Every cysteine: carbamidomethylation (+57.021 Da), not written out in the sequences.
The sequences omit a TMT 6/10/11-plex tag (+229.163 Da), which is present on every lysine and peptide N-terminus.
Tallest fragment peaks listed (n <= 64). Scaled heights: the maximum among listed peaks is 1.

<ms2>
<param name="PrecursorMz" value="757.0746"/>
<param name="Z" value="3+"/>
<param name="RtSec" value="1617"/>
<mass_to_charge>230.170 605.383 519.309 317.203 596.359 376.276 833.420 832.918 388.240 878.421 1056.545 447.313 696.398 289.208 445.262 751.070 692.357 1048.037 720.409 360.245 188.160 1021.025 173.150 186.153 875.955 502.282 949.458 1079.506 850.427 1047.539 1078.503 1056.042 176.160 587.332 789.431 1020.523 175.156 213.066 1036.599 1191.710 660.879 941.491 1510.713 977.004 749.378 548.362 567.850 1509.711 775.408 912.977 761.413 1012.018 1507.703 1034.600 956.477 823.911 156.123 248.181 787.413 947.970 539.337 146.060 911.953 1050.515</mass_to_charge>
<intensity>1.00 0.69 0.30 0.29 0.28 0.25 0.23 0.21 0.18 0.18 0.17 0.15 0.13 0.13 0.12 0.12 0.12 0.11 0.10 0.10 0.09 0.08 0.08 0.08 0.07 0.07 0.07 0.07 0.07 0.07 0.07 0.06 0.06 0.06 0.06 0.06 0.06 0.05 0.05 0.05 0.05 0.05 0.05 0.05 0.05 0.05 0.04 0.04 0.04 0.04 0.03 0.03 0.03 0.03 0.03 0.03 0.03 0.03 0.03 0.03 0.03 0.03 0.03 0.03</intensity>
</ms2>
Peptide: SAGGW(+3.99)GEAEGGKDGTAK
Reliability: 90%
Molecular formula: C88[13C]12H160N23[15N]3O33; Precursor mass error: +2.9 ppm; Explained intensity: 75%; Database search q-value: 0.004; From protein: Ryanodine receptor 1 (Ryr1, E9PZQ0); Organism: Mus musculus; Precursor neutral mass: 2268.202 Da
Assigned peaks:
mz,ion
376.276,y1+
447.313,y2+
548.362,y3+
605.383,y4+
720.409,y5+
539.337,y6++
567.850,y7++
1191.710,y8+
596.359,y8++
660.879,y9++
696.398,y10++
789.431,y12++
912.977,y14++
941.491,y15++
977.004,y16++
317.203,b1+
388.240,b2+
445.262,b3+
502.282,b4+
692.357,b5+
749.378,b6+
878.421,b7+
949.458,b8+
1078.503,b9+
775.408,b12++
832.918,b13++
911.953,b15++
875.955,y13-NH3++
823.911,b13-H2O++
289.208,a1+
360.245,a2+
850.427,a7+
751.070,parent-H2O+++
587.332,internal GGKD
230.170,whole tag
833.420,b13++ isotope
1079.506,b9+ isotope

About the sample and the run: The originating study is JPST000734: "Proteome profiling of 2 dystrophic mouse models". Taxon: Mus musculus. Sample details: strain: C57BL/6 background; material: tibialis anterior muscle; health: mixed: healthy and Duchenne muscular dystrophy models; time: 16 weeks of age; multiplexed genotypes: wild type, mdx, mdx52 (3 mice each); fraction: IEF fraction 63. Digest: trypsin. Setup: Q Exactive, HCD.